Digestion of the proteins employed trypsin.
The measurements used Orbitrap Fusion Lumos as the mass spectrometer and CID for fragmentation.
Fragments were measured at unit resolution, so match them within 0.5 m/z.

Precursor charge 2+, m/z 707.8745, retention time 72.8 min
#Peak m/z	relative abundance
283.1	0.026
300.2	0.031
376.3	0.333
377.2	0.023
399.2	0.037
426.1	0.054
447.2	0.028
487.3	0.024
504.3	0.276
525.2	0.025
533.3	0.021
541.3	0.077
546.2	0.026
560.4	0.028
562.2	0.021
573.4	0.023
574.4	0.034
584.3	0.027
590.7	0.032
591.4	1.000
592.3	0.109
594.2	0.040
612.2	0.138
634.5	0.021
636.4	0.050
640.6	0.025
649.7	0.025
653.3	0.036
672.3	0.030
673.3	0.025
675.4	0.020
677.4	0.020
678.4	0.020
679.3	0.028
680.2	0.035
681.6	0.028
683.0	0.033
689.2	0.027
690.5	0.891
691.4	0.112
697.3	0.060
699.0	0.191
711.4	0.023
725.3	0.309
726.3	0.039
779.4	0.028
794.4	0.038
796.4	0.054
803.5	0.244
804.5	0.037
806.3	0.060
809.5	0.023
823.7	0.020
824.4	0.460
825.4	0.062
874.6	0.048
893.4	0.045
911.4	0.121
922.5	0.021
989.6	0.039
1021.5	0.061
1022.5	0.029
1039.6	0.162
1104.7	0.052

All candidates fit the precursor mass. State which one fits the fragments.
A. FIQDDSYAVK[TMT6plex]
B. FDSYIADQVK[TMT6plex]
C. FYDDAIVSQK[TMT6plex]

(C)

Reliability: 99%
Fragment annotation: 283.1 [a2], 376.3 [y1], 377.2 [y1+i], 426.1 [b3], 487.3 [y2-NH3], 504.3 [y2], 541.3 [b4], 573.4 [y3-H2O], 574.4 [y3-NH3], 584.3 [a5], 591.4 [y3], 592.3 [y3+i], 594.2 [b5-H2O], 612.2 [b5], 690.5 [y4], 691.4 [y4+i], 697.3 [a6], 699.0 [precursor-H2O^2], 725.3 [b6], 726.3 [b6+i], 796.4 [a7], 803.5 [y5], 804.5 [y5+i], 806.3 [b7-H2O], 824.4 [b7], 825.4 [b7+i], 874.6 [y6], 893.4 [b8-H2O], 911.4 [b8], 989.6 [y7], 1021.5 [b9-H2O], 1039.6 [b9], 1104.7 [y8]